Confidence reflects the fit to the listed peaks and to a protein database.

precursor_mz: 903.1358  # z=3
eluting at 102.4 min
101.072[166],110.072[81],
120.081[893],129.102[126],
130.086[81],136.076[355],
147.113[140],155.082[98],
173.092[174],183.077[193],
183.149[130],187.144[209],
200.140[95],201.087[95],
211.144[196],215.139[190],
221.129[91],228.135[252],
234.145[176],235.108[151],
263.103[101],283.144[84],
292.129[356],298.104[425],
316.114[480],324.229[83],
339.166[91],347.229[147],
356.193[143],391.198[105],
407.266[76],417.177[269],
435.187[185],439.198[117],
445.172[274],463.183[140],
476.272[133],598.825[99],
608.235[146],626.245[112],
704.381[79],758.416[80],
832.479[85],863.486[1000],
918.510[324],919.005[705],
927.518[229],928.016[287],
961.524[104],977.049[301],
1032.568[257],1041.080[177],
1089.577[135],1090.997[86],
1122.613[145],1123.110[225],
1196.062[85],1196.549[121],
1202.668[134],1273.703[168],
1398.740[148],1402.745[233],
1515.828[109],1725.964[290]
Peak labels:
mz,ion
147.113,y1 +K
234.145,y2 +S
347.229,y3 +L
476.272,y4 +E
704.381,y6 +EV
832.479,y7 +K
961.524,y8 +E
1089.577,y9 +Q
1202.668,y10 +L
1273.703,y11 +A
1402.745,y12 +E
1515.828,y13 +I
758.416,y13++
1725.964,y15 +PL
863.486,y15++
927.518,y16++ +Q
977.049,y17++ +V
1041.080,y18++ +Q
1122.613,y19++ +Y
201.087,b2 +EA
316.114,b3 +D
463.183,b4 +F
626.245,b5 +Y
129.102,y1-H2O
130.086,y1-NH3
918.510,y16-H2O++
919.005,y16-NH3++
1032.568,y18-NH3++
183.077,b2-H2O
298.104,b3-H2O
445.172,b4-H2O
608.235,b5-H2O
173.092,a2
435.187,a4
183.149,int(PL-CO)
200.140,int(QV-CO)
211.144,int(PL)
228.135,int(QV)
235.108,int(DF-CO)
263.103,int(DF)
292.129,int(YQ)
324.229,int(PLI)
356.193,int(QVQ)
391.198,int(YQV)
439.198,int(FYQ)
101.072,imm(Q)
120.081,imm(F)
136.076,imm(Y)
928.016,y16++ isotope
1123.110,y19++ isotope
Rank 1: EADFYQVQPLIEALQEKEVELSK at M+1 - 0.90
Monoisotopic mass: 2705.3800 Da | Share of listed intensity explained: 87% | Cleavages seen: 19 of 22 | Source protein: BTB/POZ domain-containing protein KCTD21 (KCTD21, Q4G0X4) | Residues: 83-105 | Taxon: Homo sapiens | Stretches of unproven order: E1-A2, P9-L10, E18-V19

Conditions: Taxonomy: Homo sapiens. Proteins were subjected to digestion with trypsin. Method used for fragmentation: HCD.